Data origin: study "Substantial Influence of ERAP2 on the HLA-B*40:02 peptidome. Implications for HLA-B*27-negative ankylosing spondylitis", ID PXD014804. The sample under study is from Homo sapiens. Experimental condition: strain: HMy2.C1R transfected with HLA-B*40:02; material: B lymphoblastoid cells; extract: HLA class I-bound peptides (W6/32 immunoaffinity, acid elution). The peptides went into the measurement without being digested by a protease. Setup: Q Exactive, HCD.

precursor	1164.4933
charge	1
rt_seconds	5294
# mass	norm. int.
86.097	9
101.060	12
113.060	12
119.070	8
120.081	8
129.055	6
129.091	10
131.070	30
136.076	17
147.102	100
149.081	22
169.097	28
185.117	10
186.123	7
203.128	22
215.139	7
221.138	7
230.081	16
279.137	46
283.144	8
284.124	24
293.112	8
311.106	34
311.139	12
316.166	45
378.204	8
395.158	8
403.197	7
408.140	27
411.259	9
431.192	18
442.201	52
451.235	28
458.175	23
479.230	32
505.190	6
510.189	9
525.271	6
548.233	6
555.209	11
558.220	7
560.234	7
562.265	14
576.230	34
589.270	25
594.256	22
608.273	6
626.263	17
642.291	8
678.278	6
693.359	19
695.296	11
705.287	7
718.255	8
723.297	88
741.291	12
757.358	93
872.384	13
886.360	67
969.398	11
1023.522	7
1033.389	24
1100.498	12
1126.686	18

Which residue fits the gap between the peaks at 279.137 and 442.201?
Between the peaks lies a gap of 163.064, matching tyrosine (Y), for which the residue mass is 163.063.

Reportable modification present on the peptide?
Yes, it is modified: oxidation on M8.

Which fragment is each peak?
immonium L/I	86.097
immonium F	120.081
immonium Y	136.076
int. PA	169.097
y2-CH4SO	215.139
y2	279.137
int. FY-CO	283.144
int. DPA	284.124
b2	293.112
int. YM(ox)	311.106
int. FY	311.139
int. PAF	316.166
y3-CH4SO	378.204
b3	408.140
int. DPAF	431.192
y3	442.201
int. FYM(ox)	458.175
int. PAFY	479.230
b4	505.190
y4-CH4SO	525.271
a5	548.233
b5-H2O	558.220
b5	576.230
y4	589.270
int. PAFYM(ox)	626.263
y6-CH4SO	693.359
b6-H2O	705.287
b6	723.297
y6	757.358
y7	872.384
b7	886.360
b8-CH4SO	969.398
b8	1033.389
prec-CH4SO	1100.498

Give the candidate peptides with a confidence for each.
- YEDPAFYM(ox)L (secure)

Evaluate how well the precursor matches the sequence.
By calculation the m/z is 1164.4918, which means an error of +1.3 ppm.

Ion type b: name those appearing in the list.
b2, b3, b4, b5, b6, b7 and b8.

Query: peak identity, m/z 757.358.
The ion observed at m/z 757.358 is y6. It represents the last 6 residues (PAFYML), charge 1+.